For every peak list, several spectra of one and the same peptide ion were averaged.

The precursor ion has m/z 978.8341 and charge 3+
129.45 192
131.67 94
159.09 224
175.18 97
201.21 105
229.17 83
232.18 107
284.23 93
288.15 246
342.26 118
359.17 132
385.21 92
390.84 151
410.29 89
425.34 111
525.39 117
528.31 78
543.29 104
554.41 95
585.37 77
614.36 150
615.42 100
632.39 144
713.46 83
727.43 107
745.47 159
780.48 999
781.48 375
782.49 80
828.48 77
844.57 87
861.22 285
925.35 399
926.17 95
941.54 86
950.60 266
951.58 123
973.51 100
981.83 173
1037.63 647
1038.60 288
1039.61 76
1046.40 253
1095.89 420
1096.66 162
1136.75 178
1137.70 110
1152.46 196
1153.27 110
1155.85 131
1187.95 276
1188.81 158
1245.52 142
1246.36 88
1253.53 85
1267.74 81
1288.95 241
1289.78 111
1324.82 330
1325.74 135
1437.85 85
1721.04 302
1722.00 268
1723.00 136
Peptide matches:
1) SAEASDALVEIKPGEIGMVSGIPEEHLR 99%
Modified residues: none; Chemical formula: C126H208N34O44S; Monoisotopic mass: 2933.4804 Da
Fragment annotation:
129.45 192 ?
131.67 94 ?
159.09 224 b2
175.18 97 y1
201.21 105 ?
229.17 83 ?
232.18 107 ?
284.23 93 ?
288.15 246 b3 or y2
342.26 118 y5²⁺ or b4-NH3
359.17 132 b4
385.21 92 ?
390.84 151 y6²⁺
410.29 89 ?
425.34 111 y3
525.39 117 ?
528.31 78 ?
543.29 104 b6-H2O
554.41 95 y4
585.37 77 ?
614.36 150 b7-H2O
615.42 100 ?
632.39 144 b7
713.46 83 ?
727.43 107 b8-H2O
745.47 159 b8
780.48 999 y6
781.48 375 y6 isotope
782.49 80 ?
828.48 77 ?
844.57 87 b9
861.22 285 y16²⁺
925.35 399 y17²⁺
926.17 95 ?
941.54 86 ?
950.60 266 y8
951.58 123 y8 isotope
973.51 100 b10
981.83 173 y18²⁺
1037.63 647 y9
1038.60 288 y9 isotope
1039.61 76 ?
1046.40 253 y19²⁺
1095.89 420 y20²⁺
1096.66 162 ?
1136.75 178 y10
1137.70 110 y10 isotope
1152.46 196 y21²⁺
1153.27 110 ?
1155.85 131 ?
1187.95 276 y22²⁺
1188.81 158 ?
1245.52 142 y23²⁺
1246.36 88 ?
1253.53 85 ?
1267.74 81 y11
1288.95 241 y24²⁺
1289.78 111 ?
1324.82 330 y12
1325.74 135 y12 isotope
1437.85 85 y13
1721.04 302 y16
1722.00 268 y16 isotope
1723.00 136 ?

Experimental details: Taxon: Zea mays. The spectra were recorded with HCD fragmentation. The fragment scans are low resolution (about ±0.5 m/z).